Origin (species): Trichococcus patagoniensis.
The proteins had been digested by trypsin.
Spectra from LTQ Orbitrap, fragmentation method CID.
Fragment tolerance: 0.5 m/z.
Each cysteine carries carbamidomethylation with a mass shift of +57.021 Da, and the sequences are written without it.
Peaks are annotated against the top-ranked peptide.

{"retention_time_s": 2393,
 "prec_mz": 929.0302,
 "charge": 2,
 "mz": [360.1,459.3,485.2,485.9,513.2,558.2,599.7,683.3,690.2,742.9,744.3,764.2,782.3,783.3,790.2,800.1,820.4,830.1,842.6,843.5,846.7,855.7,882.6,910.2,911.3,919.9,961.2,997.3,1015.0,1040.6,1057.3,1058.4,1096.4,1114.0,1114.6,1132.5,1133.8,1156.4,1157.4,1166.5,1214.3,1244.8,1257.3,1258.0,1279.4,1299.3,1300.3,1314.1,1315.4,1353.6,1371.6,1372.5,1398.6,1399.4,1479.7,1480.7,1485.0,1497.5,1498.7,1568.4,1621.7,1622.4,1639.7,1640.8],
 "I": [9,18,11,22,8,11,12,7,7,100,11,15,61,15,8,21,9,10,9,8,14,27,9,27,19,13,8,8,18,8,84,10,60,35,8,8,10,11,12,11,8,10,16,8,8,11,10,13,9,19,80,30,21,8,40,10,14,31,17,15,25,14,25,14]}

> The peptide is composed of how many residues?
It has 20 residues.

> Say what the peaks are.
360.1 is y4, 485.9 is b5, 558.2 is y6, 683.3 is b8-18, 742.9 is y8 or y16^2, 782.3 is b9-18, 783.3 is b9-18 iso1, 790.2 is y17-18^2, 800.1 is b9, 910.2 is b10-18, 911.3 is b10-18 iso1, 919.9 is p-18^2, 997.3 is b11-18, 1057.3 is y11, 1058.4 is y11 iso1, 1096.4 is b12-18, 1156.4 is y12, 1257.3 is y13, 1299.3 is b14, 1300.3 is b14 iso1, 1371.6 is y15, 1372.5 is y15 iso1, 1398.6 is b15, 1497.5 is b16, 1568.4 is b17, 1621.7 is b18-18, 1622.4 is b18-17, 1639.7 is b18, 1640.8 is b18 iso1

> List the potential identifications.
TSALIGGTVQSVGQVVAAAK, probability 0.99

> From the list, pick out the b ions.
b5, b9, b14, b15, b16, b17 and b18.

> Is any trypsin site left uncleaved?
No site was missed.